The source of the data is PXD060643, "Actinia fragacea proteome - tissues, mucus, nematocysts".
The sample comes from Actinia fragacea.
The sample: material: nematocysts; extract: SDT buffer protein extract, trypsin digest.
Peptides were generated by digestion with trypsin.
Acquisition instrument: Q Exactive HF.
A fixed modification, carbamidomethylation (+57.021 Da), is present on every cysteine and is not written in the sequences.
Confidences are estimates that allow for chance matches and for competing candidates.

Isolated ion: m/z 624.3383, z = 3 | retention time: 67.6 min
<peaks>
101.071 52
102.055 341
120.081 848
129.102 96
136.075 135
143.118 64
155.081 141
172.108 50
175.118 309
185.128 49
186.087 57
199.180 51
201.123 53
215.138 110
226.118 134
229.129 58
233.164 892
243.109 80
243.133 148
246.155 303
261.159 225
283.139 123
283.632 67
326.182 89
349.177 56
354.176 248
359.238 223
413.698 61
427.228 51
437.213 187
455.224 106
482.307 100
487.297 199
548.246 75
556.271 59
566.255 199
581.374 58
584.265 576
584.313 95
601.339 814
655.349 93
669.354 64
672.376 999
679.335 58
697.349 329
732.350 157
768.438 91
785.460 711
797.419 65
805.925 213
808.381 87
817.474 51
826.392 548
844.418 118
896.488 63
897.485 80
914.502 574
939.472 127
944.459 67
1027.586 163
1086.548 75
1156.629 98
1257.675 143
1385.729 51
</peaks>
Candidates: {"FLPGAGATEIELANQIAR": 0.99}
Chemical formula: C83H135N23O26 | Error: -1.0 ppm | Explained intensity: 72% | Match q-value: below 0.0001 | Protein: T-complex protein 1 subunit theta (LOC116290694, A0A6P8HB09) | Position in protein: 407-424 | Measured neutral mass: 1869.993 Da | Residues the ladder does not order: F1-L2, P3-A5, G6-A7
Annotated peaks: y6 (672.376) | a2 (233.164) | F immonium (120.081) | y5 (601.339) | y7 (785.460) | y8 (914.502) | E immonium (102.055) | y1 (175.118) | y2 (246.155) | int PGAGA (354.176) | b2 (261.159) | y3 (359.238) | y16(2+) (805.925) | y4 (487.297) | y9 (1027.586) | int EI (243.133) | y11 (1257.675) | int PG (155.081) | int PGA (226.118) | int PGAG (283.139) | b9 (844.418) | int EI-CO (215.138) | int PGAGAT (455.224) | y10 (1156.629) | y5-NH3 (584.313) | y6-NH3 (655.349) | y7-NH3 (768.438) | int NQ (243.109) | b11 (1086.548) | y16-NH3(2+) (797.419) | y8-H2O (896.488) | y2-NH3 (229.129) | int AN (186.087) | Q immonium (101.071) | y13 (1385.729) | int LANQ (427.228) | int LA (185.128)